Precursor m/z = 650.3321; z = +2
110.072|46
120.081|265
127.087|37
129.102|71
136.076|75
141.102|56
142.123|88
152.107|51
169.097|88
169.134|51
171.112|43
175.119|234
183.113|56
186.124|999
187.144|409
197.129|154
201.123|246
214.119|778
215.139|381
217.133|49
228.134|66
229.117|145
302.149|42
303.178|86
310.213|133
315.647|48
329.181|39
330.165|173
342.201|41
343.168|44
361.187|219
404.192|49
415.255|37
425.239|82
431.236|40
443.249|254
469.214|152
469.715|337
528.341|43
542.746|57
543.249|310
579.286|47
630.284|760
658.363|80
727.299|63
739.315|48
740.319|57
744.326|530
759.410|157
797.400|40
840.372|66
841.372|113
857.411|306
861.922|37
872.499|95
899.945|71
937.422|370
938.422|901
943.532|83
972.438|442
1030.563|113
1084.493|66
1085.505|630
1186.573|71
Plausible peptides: {"LTLDINPENDR": "99%"}
Mods: none
Calculated monoisotopic mass: 1298.6466 Da
Mass error: +2.3 ppm
Explained intensity: 36%
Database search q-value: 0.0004
Protein: Carboxylic ester hydrolase (PSYICH_LOCUS9872, A0A9P0D123)
Protein positions: 497-507
Observed mass: 1298.650 Da
Order taken from the database: P7-E8, N9-D10
Matched peaks:
- y1, 175.119
- y3, 404.192
- y5, 630.284
- y5++, 315.647
- y6, 744.326
- y7, 857.411
- y8, 972.438
- y10, 1186.573
- b2, 215.139
- b4, 443.249
- y6-NH3, 727.299
- b2-H2O, 197.129
- b3-H2O, 310.213
- b4-H2O, 425.239
- a2, 187.144
- a4, 415.255
- int TLD, 330.165
- int LDI, 342.201
Likely interfering peptide: NVFPTC[+57.0215]FEGAR, charge 2, m/z 649.30; its peaks: b2 214.119, y3 303.178, b3 361.187, y5 579.286, y6 739.315, y7 840.372, y8 937.422, y9 1084.493

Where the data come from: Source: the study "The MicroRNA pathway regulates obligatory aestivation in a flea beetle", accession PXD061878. Organism(s): Psylliodes chrysocephalus. Conditions of this sample: material: whole body, adult females (pool of 4). Proteins were proteolysed with trypsin. Spectra were acquired by HCD fragmentation; the instrument was Q Exactive.